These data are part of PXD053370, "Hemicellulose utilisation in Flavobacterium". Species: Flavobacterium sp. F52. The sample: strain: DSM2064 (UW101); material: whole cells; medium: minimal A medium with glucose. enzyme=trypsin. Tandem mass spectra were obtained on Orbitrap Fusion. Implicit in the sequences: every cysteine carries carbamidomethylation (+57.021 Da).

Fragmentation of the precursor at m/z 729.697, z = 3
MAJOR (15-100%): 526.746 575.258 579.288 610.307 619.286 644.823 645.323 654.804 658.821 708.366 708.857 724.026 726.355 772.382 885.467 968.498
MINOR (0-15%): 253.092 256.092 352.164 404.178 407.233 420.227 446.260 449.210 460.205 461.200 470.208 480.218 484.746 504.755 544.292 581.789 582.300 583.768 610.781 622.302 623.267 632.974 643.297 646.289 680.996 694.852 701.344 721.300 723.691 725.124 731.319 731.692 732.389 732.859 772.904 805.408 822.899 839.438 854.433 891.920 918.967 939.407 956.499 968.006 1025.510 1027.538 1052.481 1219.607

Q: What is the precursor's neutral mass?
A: Neutral mass: 2186.069 Da; formula: (m/z − 1.00728) × 3.

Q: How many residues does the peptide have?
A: 19 residues in total.

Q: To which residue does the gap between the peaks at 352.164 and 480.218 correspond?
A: They sit 128.054 apart, and that matches glutamine (Q) (residue mass 128.059).

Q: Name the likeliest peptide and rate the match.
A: HDVQVFIEGPGHVPMHM[+15.9949]IK
ID confidence: 0.98

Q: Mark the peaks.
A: {"y6+": 772.382, "b13++": 708.366, "b12++": 658.821, "y11++": 610.307, "precursor-NH3+++": 724.026, "b5+": 579.288, "b8+": 968.498, "b6+": 726.355, "b4+": 480.218, "precursor-H2O+++": 723.691, "b2+": 253.092, "y17++": 968.006, "b9+": 1025.510, "y15++": 854.433, "y10++": 581.789, "b3+": 352.164, "y11+": 1219.607, "b8++": 484.746, "y8++": 504.755, "b7++": 420.227, "b7+": 839.438, "y4+": 544.292, "y3+": 407.233}

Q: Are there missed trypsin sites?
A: The peptide contains none.

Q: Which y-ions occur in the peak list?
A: y3, y4, y6, y8, y10, y11, y15 and y17.